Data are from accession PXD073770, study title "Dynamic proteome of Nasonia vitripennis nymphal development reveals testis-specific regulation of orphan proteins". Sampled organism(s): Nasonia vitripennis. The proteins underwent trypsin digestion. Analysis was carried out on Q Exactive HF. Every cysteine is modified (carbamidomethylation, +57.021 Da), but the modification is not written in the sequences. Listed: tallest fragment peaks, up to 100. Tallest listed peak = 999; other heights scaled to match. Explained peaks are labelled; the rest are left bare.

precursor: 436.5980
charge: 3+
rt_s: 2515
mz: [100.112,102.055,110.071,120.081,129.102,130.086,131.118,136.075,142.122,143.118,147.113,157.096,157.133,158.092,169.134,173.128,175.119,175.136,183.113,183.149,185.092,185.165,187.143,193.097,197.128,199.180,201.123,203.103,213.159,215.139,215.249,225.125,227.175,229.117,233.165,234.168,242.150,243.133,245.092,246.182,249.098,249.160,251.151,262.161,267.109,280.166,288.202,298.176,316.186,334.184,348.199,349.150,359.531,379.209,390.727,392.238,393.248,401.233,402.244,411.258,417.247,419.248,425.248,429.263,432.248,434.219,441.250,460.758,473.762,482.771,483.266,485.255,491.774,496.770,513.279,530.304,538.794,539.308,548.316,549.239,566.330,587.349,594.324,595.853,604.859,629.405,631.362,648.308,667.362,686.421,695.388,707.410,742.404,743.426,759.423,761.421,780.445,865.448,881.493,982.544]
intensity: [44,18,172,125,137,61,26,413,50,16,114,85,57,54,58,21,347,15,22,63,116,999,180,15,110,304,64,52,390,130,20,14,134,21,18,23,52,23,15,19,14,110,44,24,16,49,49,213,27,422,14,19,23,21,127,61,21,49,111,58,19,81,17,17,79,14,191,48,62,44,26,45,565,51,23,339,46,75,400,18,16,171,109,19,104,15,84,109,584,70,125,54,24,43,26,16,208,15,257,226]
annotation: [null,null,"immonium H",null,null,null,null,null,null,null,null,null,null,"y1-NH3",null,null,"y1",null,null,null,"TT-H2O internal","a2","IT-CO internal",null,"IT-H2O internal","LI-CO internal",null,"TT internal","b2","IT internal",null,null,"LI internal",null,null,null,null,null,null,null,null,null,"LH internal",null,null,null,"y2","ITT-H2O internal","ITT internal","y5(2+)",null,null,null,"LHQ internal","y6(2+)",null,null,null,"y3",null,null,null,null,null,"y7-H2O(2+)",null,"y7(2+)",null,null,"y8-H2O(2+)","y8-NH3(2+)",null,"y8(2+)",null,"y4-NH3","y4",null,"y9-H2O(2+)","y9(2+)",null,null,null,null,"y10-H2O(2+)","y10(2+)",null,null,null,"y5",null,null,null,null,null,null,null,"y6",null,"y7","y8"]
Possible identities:
1) VLITTLHQNLR	99%
Molecular formula: C58H102N18O16; Theoretical neutral mass: 1306.7721 Da; Error: +0.0 ppm; Explained intensity: 68%; Cleavages seen: 10 of 10; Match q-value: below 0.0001; Species: Nasonia vitripennis; Order not fixed by the main ion series: none